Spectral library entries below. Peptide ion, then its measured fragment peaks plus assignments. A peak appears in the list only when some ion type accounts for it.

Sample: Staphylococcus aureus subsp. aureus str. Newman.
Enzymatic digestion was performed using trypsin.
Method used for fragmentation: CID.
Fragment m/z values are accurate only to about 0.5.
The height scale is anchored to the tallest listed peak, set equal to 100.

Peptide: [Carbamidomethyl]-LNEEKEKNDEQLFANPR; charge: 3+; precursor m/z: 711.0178
981.37   30.2 "y16²⁺"
974.62   20.1 "y8"
930.82   13.5 "b15²⁺"
924.20   62.0 "y15²⁺"
859.64   26.5 "y14²⁺"
845.52   29.3 "y7"
838.12   18.4 "b13²⁺"
795.08   21.7 "y13²⁺"
764.56   16.8 "b12²⁺"
718.44   18.1 "y6 M+1"
717.40   43.2 "y6"
699.09   25.0 "b11-H2O²⁺"
666.40   20.6 "y11²⁺"
654.41   33.8 "y16³⁺ or b5-NH3"
605.43   33.1 "y5 M+1"
604.31   100.0 "y5"
579.44   24.2 "b9²⁺"
543.24   18.8 "b4"
457.29   45.6 "y4"
Conf.: very likely, 85%

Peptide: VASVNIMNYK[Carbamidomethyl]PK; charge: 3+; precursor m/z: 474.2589
707.55   2.8 "y5 M+1"
706.45   8.5 "y5"
661.57   29.6 "y11²⁺"
652.61   11.0 "y11-H2O²⁺"
626.06   100.0 "y10²⁺"
592.48   2.9 "y4"
589.40   2.1 "b10²⁺"
585.34   1.5 "b6 M+1"
584.40   3.0 "b6"
582.51   3.9 "y9²⁺"
567.46   1.6 "b6-H2O M+1"
566.38   5.8 "b6-H2O"
532.92   7.5 "y8²⁺"
454.25   3.3 "b5-NH3"
419.28   3.5 "y6²⁺"
411.69   9.8 "y10-H2O³⁺"
171.08   5.4 "b2"
Conf.: very likely, 85%